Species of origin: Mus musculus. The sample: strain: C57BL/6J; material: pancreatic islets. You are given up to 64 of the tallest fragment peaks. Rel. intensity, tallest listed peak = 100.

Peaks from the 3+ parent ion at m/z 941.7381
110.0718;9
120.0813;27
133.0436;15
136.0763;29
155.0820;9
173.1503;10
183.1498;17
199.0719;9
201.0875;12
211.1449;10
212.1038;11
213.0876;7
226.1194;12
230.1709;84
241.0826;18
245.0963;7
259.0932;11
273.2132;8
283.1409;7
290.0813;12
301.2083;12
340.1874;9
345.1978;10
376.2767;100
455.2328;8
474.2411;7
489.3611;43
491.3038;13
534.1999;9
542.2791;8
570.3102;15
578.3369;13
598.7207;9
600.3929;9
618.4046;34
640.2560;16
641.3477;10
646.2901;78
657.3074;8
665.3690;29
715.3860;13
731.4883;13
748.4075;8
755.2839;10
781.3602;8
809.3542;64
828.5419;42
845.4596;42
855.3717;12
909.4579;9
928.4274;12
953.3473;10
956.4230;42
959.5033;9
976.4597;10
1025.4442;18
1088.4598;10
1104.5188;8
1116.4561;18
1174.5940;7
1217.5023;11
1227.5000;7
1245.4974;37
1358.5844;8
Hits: unidentified
Neutral mass: 2822.192 Da